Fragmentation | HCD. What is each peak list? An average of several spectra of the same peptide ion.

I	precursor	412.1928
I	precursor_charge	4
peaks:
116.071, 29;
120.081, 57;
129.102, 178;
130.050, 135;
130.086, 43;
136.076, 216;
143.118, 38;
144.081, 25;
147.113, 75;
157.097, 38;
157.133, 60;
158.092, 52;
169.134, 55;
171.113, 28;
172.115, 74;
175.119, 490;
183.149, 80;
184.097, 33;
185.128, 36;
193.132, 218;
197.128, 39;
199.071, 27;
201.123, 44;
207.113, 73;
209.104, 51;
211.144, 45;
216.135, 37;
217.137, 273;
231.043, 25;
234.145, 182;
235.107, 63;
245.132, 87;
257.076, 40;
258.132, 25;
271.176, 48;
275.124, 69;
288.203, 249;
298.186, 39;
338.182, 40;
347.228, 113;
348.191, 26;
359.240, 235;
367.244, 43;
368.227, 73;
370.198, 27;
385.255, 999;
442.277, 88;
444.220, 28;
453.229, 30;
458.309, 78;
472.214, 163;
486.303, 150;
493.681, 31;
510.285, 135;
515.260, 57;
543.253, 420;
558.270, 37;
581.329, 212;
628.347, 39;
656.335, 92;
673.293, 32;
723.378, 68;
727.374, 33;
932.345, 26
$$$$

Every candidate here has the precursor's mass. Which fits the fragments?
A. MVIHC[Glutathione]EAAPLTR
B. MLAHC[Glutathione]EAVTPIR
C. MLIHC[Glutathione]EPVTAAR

B
Matched b and y ions: 2 for A, 7 for B and 2 for C.

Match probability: 0.99
Identified fragments: int(AV-CO) at 143.118 | int(LA-CO) at 157.133 | y1-NH3 at 158.092 | int(AV) at 171.113 | y1 at 175.119 | int(PI-CO) at 183.149 | int(LA) at 185.128 | y3²⁺ at 193.132 | int(VT) at 201.123 | int(AH) at 209.104 | int(PI) at 211.144 | a2 at 217.137 | b2 at 245.132 | y2-NH3 at 271.176 | y2 at 288.203 | y3-H2O at 367.244 | y3-NH3 at 368.227 | y3 at 385.255 | b4 at 453.229 | y4 at 486.303